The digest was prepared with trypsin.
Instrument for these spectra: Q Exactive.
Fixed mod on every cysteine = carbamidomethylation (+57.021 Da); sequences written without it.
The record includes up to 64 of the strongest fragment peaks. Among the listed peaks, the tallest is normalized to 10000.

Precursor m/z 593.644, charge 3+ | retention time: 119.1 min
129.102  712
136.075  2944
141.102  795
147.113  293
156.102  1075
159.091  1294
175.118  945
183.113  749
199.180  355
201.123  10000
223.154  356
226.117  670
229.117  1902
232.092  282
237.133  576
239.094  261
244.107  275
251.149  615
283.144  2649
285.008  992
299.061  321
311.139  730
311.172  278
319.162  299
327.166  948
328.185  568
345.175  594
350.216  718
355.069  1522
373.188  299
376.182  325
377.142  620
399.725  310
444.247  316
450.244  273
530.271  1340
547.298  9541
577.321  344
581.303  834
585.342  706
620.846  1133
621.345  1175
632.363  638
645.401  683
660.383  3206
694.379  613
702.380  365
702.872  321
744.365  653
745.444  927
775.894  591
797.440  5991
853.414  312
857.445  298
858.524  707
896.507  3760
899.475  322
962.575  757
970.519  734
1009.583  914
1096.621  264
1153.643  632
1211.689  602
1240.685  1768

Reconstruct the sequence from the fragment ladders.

For the precursor at m/z 593.644 in charge state 3+, the neutral mass is 1777.910 Da.

The y-ion series, read from the C-terminus, with a start of 19.018 (water plus a proton):
y1 175.118: +156.100 = R
y3 450.244: +275.126 = possibly F + Q, or K + M(+15.99)
y4 547.298: +97.054 = P
y5 660.383: +113.085 = L/I
y6 797.440: +137.057 = H
y7 896.507: +99.067 = V
y8 1009.583: +113.076 = L/I
y9 1096.621: +87.038 = S
y10 1153.643: +57.022 = G
y11 1240.685: +87.042 = S
From the last y ion up to MH+: 538.23 = unidentified residues

Starting from a proton (1.007), the b series reads from the N-terminus:
b2 229.117: +228.110 = possibly D + L/I, or E + V, or M + P
b3 376.182: +147.065 = F

Given the precursor mass, the b ion at 376.182 and the y ion at 1240.685 break bonds that are 163.06 apart: Y

The steps fix {228.110}FYSGSLVHLP{275.126}R, where a mass stands for residues that they leave open. Mass does not tell L from I, so L stands for either.

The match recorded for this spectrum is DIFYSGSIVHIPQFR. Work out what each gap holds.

228.110: DI, 228.111 by calculation
275.126: QF, 275.127 by calculation
Whole peptide: calculated 1777.915 Da, measured 1777.910.

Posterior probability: 0.99
Peak labels: 136.075 = Imm-Y, 175.118 = y1, 201.123 = a2, 223.154 = HI-CO internal, 226.117 = PQ internal, 229.117 = b2, 232.092 = SGS internal, 237.133 = VH internal, 251.149 = HI internal, 283.144 = FY-CO internal, 311.139 = FY internal, 345.175 = SGSI internal, 350.216 = IVH internal, 373.188 = PQF internal, 376.182 = b3, 450.244 = y3, 530.271 = y4-NH3, 547.298 = y4, 577.321 = y10++, 620.846 = y11++, 621.345 = y11++ isotope, 660.383 = y5, 702.380 = y12++, 797.440 = y6, 896.507 = y7, 1009.583 = y8, 1096.621 = y9, 1153.643 = y10, 1240.685 = y11